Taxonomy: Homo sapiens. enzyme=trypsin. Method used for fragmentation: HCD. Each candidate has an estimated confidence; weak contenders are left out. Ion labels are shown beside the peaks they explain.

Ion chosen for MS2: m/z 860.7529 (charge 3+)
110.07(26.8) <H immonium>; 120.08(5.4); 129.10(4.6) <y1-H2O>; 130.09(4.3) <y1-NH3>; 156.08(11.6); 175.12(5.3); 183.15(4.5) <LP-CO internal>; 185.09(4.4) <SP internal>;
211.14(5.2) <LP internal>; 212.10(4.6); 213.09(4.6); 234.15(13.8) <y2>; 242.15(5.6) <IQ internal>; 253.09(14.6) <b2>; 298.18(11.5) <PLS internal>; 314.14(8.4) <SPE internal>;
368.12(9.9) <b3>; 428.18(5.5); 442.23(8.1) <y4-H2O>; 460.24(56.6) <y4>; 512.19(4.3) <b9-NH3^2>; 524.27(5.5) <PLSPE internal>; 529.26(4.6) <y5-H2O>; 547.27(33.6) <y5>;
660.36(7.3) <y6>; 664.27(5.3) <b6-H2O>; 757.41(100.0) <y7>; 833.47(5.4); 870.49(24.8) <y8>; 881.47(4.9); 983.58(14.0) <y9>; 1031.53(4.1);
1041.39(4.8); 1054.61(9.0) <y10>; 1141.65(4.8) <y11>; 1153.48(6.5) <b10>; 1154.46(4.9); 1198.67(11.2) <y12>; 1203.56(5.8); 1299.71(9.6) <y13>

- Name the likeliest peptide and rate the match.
  * HN(+0.98)DGKEENDIQTGSALLPLSPESK	0.99